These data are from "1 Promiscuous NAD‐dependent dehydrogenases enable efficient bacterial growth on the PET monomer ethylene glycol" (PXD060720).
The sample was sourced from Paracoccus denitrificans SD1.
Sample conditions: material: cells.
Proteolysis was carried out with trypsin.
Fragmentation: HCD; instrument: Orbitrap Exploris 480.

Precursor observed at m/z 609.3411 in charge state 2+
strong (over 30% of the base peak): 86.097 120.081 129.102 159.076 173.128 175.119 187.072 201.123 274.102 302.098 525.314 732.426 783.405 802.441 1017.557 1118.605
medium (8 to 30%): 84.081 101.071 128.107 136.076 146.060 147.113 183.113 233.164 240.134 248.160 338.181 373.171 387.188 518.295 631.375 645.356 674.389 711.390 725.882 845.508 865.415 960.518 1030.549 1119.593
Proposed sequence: VTGDLTLNGVTK (prob. 0.99)
Theoretical neutral mass: 1216.6663 Da
Neutral mass: 1216.668 Da
Peak labels: imm K-17 (84.08), imm L/I (86.10), y1-18 (129.10), y1 (147.11), int(TG) (159.08), a2 (173.13), b2-18 (183.11), b2 (201.12), b3-18 (240.13), y2 (248.16), int(TGD) (274.10), b4 (373.17), int(TGDL) (387.19), y5 (518.30), y6 (631.38), y7 (732.43), y8 (845.51), y10 (1017.56), y11 (1118.61)